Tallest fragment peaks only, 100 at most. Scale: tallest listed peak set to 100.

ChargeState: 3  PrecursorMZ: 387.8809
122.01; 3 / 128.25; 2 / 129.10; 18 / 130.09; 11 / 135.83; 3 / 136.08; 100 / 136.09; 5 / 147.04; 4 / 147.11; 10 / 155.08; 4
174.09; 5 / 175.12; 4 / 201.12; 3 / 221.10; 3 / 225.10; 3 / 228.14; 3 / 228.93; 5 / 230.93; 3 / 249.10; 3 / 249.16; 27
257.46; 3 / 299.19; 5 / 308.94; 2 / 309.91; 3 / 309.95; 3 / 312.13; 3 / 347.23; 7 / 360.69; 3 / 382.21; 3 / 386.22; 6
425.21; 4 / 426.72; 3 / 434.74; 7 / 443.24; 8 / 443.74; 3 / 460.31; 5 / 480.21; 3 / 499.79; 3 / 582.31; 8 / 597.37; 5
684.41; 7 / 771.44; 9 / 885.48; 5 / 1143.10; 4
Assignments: 147.11 [y1]; 347.23 [y3]; 460.31 [y4]; 597.37 [y5]; 299.19 [y5^2]; 684.41 [y6]; 771.44 [y7]; 386.22 [y7^2]; 885.48 [y8]; 443.24 [y8^2]; 499.79 [y9^2]; 129.10 [y1-18]; 130.09 [y1-17]; 434.74 [y8-17^2]; 249.16 [a2]; 382.21 [parent-17^3]; 201.12 [internal LS]; 225.10 [internal SH]; 228.14 [internal IN]; 312.13 [internal SSH]; 425.21 [internal SSHL]; 136.08 [immonium Y]
Peptide matches:
  YINSSHLSLK [confident, 99%]
PTMs: none; Elemental formula: C52H84N14O16; Calculated mass: 1160.6190 Da; Error: +1.6 ppm; Bonds covered: 8 of 9; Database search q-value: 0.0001

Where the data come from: Digestion: trypsin. Fragmentation used: HCD.